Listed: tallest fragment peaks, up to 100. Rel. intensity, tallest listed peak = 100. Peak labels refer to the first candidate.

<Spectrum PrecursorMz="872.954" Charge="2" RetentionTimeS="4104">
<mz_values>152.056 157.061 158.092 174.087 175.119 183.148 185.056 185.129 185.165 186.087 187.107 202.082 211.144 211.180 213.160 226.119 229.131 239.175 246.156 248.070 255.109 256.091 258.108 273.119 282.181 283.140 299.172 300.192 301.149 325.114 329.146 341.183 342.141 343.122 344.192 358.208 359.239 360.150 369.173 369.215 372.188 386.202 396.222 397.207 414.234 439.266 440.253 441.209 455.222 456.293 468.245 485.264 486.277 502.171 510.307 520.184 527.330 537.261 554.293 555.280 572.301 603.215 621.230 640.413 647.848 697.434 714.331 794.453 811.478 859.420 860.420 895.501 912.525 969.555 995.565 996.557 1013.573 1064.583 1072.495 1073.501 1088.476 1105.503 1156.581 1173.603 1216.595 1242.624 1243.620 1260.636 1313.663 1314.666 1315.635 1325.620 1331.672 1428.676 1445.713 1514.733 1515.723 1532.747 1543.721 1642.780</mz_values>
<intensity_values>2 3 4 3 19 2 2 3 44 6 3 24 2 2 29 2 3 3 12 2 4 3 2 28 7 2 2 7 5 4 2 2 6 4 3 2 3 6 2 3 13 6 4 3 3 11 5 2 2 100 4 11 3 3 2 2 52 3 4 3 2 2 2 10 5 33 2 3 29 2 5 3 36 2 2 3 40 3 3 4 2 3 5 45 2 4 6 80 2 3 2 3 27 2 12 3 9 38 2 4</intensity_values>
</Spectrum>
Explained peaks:
175.119  y(1) +R
246.156  y(2) +A
359.239  y(3) +L
456.293  y(4) +P
527.330  y(5) +A
640.413  y(6) +L
697.434  y(7) +G
811.478  y(8) +N
912.525  y(9) +T
1013.573  y(10) +T
1173.603  y(11) +C(cam)
1260.636  y(12) +S
1331.672  y(13) +A
1445.713  y(14) +N
1532.747  y(15) +S
213.160  b(2) +IV
300.192  b(3) +S
414.234  b(4) +N
572.301  b(6) +AS
1105.503  b(11)
158.092  y(1)-17
229.131  y(2)-17
439.266  y(4)-17
510.307  y(5)-17
794.453  y(8)-17
895.501  y(9)-17
995.565  y(10)-18
1156.581  y(11)-17
1242.624  y(12)-18
1313.663  y(13)-18
1514.733  y(15)-18
1515.723  y(15)-17
282.181  b(3)-18
396.222  b(4)-18
397.207  b(4)-17
468.245  b(5)-17
554.293  b(6)-18
555.280  b(6)-17
1088.476  b(11)-17
185.165  a(2)
174.087  internal SN-28
183.148  internal PL-28
185.129  internal LA
186.087  internal NA
187.107  internal VS
202.082  internal SN
211.144  internal PL
248.070  internal SC(cam)
255.109  internal SNA-18
273.119  internal SNA
283.140  internal VSN-18
301.149  internal VSN
360.150  internal SNAS
372.188  internal VSNA
386.202  internal TNGL
1243.620  y(12)-18 13C
1314.666  y(13)-18 13C
Interpretation: IVSNASC(cam)TTNGLAPLAR
Conf.: 99%
Alternatives: none found
Molecular formula: C72H125N23O25S | Monoisotopic mass: 1743.8938 Da | Intensity explained: 87% | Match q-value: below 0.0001 | From protein: Glyceraldehyde-3-phosphate dehydrogenase, type I (gap-2, Q5LV27) | Protein positions: 143-159

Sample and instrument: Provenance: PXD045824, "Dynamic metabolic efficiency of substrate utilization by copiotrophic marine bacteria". Species listed for the study: Alteromonas macleodii and Ruegeria pomeroyi DSS-3. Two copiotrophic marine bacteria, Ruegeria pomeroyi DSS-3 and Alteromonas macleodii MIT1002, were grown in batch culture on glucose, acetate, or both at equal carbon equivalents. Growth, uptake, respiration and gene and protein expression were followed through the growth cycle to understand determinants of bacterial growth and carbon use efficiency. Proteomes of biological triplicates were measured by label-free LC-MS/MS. Sample conditions: strain: DSS-3; material: cells; medium: glucose + acetate. The protein sample was treated with trypsin for digestion. MS instrument: Orbitrap Fusion.